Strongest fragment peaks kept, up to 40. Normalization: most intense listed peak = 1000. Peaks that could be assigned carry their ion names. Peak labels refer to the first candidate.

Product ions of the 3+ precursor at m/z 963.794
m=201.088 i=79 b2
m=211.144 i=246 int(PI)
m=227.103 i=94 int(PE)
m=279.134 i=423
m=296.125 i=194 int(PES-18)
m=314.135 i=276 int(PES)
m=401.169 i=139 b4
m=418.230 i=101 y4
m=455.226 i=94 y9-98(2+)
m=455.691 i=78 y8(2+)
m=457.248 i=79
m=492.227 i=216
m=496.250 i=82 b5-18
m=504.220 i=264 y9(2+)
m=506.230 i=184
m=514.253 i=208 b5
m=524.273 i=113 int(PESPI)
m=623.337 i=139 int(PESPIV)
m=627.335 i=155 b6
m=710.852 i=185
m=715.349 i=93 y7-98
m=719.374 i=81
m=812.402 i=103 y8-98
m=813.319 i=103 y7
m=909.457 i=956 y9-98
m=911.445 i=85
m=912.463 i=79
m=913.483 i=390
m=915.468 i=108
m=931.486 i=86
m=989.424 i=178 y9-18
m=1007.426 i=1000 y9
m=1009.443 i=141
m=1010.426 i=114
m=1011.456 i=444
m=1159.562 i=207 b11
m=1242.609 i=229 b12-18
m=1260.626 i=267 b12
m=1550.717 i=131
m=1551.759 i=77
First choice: EAEALLQSM[+15.9949]GLTPESPIVPPPMS[+79.9663]PSSK
How sure: very likely
Explained intensity: 66% | Order not fixed by the main ion series: E1-A2, E3-A4, Q7-L11, P13-V18, P21-S23, P24-K27

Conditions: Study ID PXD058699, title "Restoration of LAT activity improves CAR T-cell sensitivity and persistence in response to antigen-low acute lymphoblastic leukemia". Sample from Homo sapiens. Proteolysis was carried out with trypsin. The instrument used was Q Exactive HF-X. Multiply charged fragments may be listed at their singly charged m/z, since the data were charge-deconvoluted.